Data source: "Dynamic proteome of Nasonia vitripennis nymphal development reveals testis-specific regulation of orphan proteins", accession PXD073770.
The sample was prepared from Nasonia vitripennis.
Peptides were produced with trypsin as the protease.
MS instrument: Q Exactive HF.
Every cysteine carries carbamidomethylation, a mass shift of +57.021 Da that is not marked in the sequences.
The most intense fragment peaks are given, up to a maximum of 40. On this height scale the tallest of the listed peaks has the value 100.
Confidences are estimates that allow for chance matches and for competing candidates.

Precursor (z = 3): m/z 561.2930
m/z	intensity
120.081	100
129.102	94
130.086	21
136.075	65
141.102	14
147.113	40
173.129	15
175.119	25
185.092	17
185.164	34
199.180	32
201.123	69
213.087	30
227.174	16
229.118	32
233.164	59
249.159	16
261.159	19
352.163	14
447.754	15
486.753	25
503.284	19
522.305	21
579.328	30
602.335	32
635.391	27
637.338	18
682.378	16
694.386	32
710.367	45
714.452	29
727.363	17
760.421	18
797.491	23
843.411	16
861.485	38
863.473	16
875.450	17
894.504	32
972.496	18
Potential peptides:
- KVFFGMPDGSIKEQV | 0.90
Modified residues: none; Calculated mass: 1680.8545 Da; Explained intensity: 29%; Backbone bonds with an ion: 6 of 14; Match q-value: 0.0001; Protein's organism: Nasonia vitripennis; Order taken from the database: K1-F4, G9-I11, K12-V15
Annotated peaks:
120.081	immonium F
710.367	b6
229.118	y2-NH3
579.328	b5
486.753	y9^2+
522.305	b4
503.284	y4
760.421	y7
972.496	y9
875.450	y8
682.378	a6
352.163	internal FFG